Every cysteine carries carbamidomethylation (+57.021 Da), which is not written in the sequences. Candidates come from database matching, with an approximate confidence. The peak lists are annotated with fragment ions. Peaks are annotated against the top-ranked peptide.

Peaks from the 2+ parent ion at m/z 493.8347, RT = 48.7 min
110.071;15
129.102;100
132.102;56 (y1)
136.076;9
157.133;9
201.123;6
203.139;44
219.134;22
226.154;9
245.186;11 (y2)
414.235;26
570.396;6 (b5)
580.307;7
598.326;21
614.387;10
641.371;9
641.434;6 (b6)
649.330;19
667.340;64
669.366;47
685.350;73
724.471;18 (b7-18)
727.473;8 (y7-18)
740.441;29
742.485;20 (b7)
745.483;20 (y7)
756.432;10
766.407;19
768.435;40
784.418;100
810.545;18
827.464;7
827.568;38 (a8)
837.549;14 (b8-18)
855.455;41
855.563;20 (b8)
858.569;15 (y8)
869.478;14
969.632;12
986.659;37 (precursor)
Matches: {"KLSKIATLL": "99%"}
Monoisotopic mass: 985.6536 Da
Precursor mass error: +1.3 ppm
Intensity explained: 26%
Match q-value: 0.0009
Residues the ladder does not order: S3-I5

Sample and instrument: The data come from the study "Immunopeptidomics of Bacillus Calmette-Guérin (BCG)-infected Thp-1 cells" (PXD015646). Sample details: organism: Homo sapiens infected with Mycobacterium bovis BCG; strain: THP-1; material: macrophage-like cells (PMA-differentiated); treatment: infection with BCG-GFP; extract: HLA class I-bound peptides (W6/32 immunoprecipitation); fraction: pooled even HPLC fractions. Protease treatment was omitted before the peptides were measured. The instrument used was Orbitrap Fusion Lumos.